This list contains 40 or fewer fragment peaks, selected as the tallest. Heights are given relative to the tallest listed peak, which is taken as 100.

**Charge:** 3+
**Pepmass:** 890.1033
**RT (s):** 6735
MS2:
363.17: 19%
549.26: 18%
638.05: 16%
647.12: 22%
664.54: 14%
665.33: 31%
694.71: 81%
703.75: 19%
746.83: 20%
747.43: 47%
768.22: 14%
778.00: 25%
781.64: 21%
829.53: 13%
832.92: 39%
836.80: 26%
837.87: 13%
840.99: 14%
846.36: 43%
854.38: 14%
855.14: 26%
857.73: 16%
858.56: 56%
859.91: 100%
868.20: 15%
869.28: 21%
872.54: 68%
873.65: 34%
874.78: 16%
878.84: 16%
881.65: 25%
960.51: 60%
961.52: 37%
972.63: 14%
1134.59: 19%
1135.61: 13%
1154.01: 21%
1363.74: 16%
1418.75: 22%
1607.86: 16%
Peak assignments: y3 +STR = 363.17; y5 +GE = 549.26; y9 = 960.51; y15++ = 768.22; b6 = 858.56; b8 +LY = 1134.59; b11++ +GTL = 703.75; b12++ +S = 746.83; b14++ +SE = 855.14; b11-H2O++ = 694.71; b13-H2O++ = 781.64; b15-H2O++ = 881.65; y9 13C = 961.52; b8 13C = 1135.61
ID: [+229.1629]-N[+0.9840]NQSALLYGTLSSEAPQDGESTR
Confidence: tentative, 45%
Competing matches: [+229.1629]-NN[+0.9840]QSALLYGTLSSEAPQDGESTR, doubtful, 30%; [+229.1629]-NNQ[+0.9840]SALLYGTLSSEAPQDGESTR, doubtful, 10%
Too few site-determining ions to place the modification firmly.
From protein: Complex I intermediate-associated protein 30, mitochondrial (NDUFAF1, Q9Y375)
Taxon: Homo sapiens
Observed mass: 2667.288 Da

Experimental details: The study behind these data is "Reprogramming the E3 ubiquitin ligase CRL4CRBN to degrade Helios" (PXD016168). This one is from Homo sapiens. The enzyme used for digestion was trypsin. Fragmentation: CID; instrument: Orbitrap Fusion Lumos. Expect fragment mass errors of up to 0.5 m/z.